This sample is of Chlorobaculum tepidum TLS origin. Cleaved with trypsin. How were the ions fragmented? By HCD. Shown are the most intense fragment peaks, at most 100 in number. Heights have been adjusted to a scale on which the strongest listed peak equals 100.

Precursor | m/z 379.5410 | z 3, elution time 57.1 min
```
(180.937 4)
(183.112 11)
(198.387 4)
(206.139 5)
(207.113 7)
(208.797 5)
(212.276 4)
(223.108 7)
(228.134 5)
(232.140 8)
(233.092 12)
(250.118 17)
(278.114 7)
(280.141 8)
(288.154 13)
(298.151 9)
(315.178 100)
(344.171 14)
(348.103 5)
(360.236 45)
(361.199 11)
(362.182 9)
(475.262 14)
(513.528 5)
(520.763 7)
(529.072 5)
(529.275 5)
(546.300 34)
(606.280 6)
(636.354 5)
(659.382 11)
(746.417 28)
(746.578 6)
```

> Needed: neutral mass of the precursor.
That works out to 1135.601 Da: (m/z − 1.00728) × 3.

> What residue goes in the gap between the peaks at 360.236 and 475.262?
Measured gap 115.026 versus residue mass 115.027: a match to aspartate (D).

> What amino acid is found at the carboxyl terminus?
It is arginine (R).

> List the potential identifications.
LNYSIADKGR
Reliability: 99%

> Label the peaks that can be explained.
232.140 y2 | 360.236 y3 | 475.262 y4 | 546.300 y5 | 659.382 y6 | 746.417 y7 | 228.134 b2 | 529.275 y5-NH3

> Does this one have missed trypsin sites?
1 in total, after K8.

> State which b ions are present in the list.
b2.

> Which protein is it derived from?
Chromosome partition protein Smc (smc, Q8KBS6), residues 321 to 330.

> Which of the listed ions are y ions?
y2, y3, y4, y5, y6 and y7.